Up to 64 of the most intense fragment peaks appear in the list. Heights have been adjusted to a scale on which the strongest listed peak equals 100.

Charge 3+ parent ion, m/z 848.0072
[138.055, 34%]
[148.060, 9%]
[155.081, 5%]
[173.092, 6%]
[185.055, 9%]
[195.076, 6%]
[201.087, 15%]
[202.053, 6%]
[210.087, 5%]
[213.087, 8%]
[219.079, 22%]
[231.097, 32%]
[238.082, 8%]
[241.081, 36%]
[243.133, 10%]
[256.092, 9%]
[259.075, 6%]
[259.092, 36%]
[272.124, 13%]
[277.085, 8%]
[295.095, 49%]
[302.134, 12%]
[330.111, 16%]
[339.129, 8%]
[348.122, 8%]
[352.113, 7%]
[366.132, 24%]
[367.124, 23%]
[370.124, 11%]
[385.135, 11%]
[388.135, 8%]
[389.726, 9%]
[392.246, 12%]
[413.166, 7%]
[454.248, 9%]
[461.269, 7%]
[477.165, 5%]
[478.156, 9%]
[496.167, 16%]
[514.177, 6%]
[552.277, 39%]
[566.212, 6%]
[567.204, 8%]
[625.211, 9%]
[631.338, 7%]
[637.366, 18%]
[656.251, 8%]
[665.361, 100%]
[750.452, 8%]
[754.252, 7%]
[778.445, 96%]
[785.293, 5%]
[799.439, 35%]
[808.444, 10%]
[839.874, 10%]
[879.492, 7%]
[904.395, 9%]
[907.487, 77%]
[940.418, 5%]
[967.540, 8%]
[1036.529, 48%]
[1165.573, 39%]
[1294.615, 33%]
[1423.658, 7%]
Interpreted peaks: 148.060 -> y1 | 173.092 -> int(EA-CO) | 201.087 -> int(EA) | 219.079 -> int(AM(ox)) | 231.097 -> y2-CH4SO | 241.081 -> int(EE-H2O) | 243.133 -> int(LE) | 259.092 -> int(EE) | 272.124 -> int(EAA) | 277.085 -> y2-H2O | 295.095 -> y2 | 302.134 -> y3-CH4SO | 348.122 -> y3-H2O | 366.132 -> y3 | 370.124 -> int(EEE-H2O) | 388.135 -> int(EEE) | 392.246 -> b1 | 477.165 -> y4-H2O | 552.277 -> b2 | 566.212 -> y5 | 637.366 -> a3 | 665.361 -> b3 | 750.452 -> a4 | 778.445 -> b4 | 879.492 -> a5 | 907.487 -> b5 | 1036.529 -> b6 | 1165.573 -> b7 | 1294.615 -> b8 | 1423.658 -> b9
Top hit: (tmtpro)-SC(cam)LLEEEEES(ph)GEEAAEAM(ox)E, probability 99%
Modified residues: a TMTpro tag on the N-terminus, carbamidomethylation on C2, phosphorylation on S10 and oxidation on M18
Formula: C92[13C]7H158N21[15N]2O48PS2
Theoretical neutral mass: 2540.9984 Da
Matched intensity: 70%
Bonds covered: 13 of 18
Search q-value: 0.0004
Source protein: Ribonuclease P/MRP protein subunit POP5 (POP5, Q969H6)
Protein positions: 145-163
Protein's organism: Homo sapiens
Order taken from the database: S10-A14, A15-E16

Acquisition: The sample was taken from Homo sapiens. Digestion enzyme: trypsin. Acquired on Orbitrap Ascend with HCD.